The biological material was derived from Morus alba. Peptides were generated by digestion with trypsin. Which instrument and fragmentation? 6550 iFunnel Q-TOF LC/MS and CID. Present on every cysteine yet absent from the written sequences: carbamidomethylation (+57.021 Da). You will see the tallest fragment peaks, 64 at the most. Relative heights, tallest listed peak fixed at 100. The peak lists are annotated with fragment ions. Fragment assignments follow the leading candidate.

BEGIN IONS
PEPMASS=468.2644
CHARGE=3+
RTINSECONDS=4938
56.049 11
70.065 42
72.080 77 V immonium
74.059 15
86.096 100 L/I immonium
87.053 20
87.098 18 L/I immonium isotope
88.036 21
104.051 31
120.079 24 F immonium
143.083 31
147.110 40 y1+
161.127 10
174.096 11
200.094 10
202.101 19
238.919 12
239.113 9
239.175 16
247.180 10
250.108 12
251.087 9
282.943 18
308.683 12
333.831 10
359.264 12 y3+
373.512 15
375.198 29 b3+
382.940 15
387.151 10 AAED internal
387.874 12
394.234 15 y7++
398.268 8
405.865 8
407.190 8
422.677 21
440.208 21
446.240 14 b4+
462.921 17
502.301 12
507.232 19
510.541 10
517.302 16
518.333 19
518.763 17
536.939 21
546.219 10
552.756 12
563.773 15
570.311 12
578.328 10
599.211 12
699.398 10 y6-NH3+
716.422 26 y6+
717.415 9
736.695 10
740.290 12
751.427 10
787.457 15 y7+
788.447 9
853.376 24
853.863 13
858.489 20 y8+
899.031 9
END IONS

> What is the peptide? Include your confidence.
1) LFNAVAAEDLIVK, fairly high

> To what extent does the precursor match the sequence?
Theoretical m/z = 468.2695, thus error = -11.0 ppm.